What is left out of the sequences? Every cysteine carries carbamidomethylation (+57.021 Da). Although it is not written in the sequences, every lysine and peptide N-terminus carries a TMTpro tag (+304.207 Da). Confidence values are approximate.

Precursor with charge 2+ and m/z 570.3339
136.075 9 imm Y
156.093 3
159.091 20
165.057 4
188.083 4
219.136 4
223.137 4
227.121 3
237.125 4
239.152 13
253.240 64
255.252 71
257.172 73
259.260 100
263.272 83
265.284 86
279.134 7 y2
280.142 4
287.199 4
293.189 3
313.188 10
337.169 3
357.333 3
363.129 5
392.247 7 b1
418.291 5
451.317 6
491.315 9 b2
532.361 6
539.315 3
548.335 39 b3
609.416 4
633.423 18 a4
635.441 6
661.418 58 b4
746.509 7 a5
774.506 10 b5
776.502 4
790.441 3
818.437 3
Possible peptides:
  SVGIISPY (prob. 0.98)
PTMs: only the fixed ones
Calculated monoisotopic mass: 1138.6559 Da
Error: -2.3 ppm
Matched intensity: 21%
Bonds covered: 6 of 7
Precursor neutral mass: 1138.653 Da
Cleavage: one end was not made by the enzyme

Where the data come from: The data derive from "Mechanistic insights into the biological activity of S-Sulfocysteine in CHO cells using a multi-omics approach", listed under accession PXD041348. Organism: Cricetulus griseus. Sample conditions: run type: fraction series; strain: CHO-K1 GS; material: cells; extract: tryptic peptides, high pH reversed-phase fraction; fraction: fraction 3. Digestion was done with trypsin. The experiment used timsTOF Pro as its mass spectrometer.